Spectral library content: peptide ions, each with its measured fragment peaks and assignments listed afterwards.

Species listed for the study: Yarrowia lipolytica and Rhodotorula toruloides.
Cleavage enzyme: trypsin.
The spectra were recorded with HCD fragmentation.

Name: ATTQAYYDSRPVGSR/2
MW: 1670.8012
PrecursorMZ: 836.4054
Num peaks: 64
136.075 4 Y immonium
173.092 5 b2
175.118 16 y1
178.326 5
209.091 7
209.115 5
230.113 12 int. TQ
255.143 3
256.129 12 b3-H2O
291.164 5
301.150 4 int. TQA
302.146 4 y3-NH3
319.172 6 y3
366.176 4
379.716 94 y7++
384.188 5 b4-H2O
402.196 11 b4
438.200 3
445.239 3 a5
455.226 7 b5-H2O
473.235 16 b5
498.269 6 y5-NH3
515.293 47 y5
518.758 4 y9++
591.276 3
600.287 6 y10++
602.326 14
618.288 7 b6-H2O
635.812 8 y11++
636.300 14 b6
699.842 7 y12++
740.409 3 y7-H2O
741.394 15 y7-NH3
741.850 4 y13-NH3++
750.365 13 y13++
758.424 100 y7
799.351 4 b7
800.889 5 y14++
806.380 4
812.401 7
814.221 4
814.392 42
818.397 12
818.889 7
819.436 6
821.399 10
827.400 82 p-H2O++
856.424 16 y8-NH3
873.452 7 y8
896.380 5 b8-H2O
914.385 28 b8
1019.483 29 y9-NH3
1036.518 7 y9
1139.519 6 b10-H2O
1157.520 26 b10
1182.549 30 y10-NH3
1199.593 4 y10
1210.566 4
1253.581 25 y11-NH3
1270.617 5 y11
1353.667 6
1364.641 3
1497.682 11 b14
1515.693 11
Match confidence: very high